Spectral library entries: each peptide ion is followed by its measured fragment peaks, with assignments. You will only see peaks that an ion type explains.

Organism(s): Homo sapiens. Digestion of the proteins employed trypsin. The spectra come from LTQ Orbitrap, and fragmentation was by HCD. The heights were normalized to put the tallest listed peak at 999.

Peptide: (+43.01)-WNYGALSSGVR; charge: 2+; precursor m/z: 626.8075
136.075 207 imm Y
159.091 540 imm W
175.119 149 y1+
201.124 86 internal LS
202.098 93 a1+
230.092 260 b1+
344.135 266 b2+
418.241 120 y4+
505.273 352 y5+
564.216 90 b4+
618.356 383 y6+
689.394 257 y7+
746.415 999 y8+
891.461 118 y9-H2O+
909.478 529 y9+
1006.489 87 y10-NH3+
1023.520 481 y10+
Confidence in the match: probable, 90%

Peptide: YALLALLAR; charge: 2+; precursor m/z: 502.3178
136.075 553 imm Y
175.118 153 y1+
207.112 572 a2+
235.107 671 b2+
298.212 122 internal ALL
348.191 310 b3+
359.241 95 y3+
472.322 266 y4+
543.361 999 y5+
656.444 781 y6+
769.529 816 y7+
840.559 377 y8+
Confidence in the match: confident, 99%

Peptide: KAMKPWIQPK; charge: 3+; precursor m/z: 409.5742
129.102 999 y1-H2O+
130.086 58 y1-NH3+
147.112 97 y1+
159.091 49 imm W
175.090 85 internal AM-CO
183.112 74 b2-NH3+
203.084 27 internal AM
226.155 107 y2-H2O+
244.165 379 y2+
256.144 60 internal PW-CO
260.142 118 internal MK
284.139 173 internal PW
314.154 31 b3-NH3+
331.179 42 b3+
354.213 87 y3-H2O+
355.198 134 y3-NH3+
363.191 28 b6-NH3++
372.223 52 y3+
384.724 160 y6++
397.223 106 internal PWI
403.898 245 prec-NH3+++
419.734 32 b7-NH3++
440.260 27 y7-NH3++
448.771 131 y7++
459.275 35 b4+
485.308 120 y4+
514.291 31 y8++
525.282 191 internal PWIQ
549.810 151 y9++
654.363 27 y5-NH3+
671.387 125 y5+
768.439 726 y6+
896.532 70 y7+
Confidence in the match: confident, 99%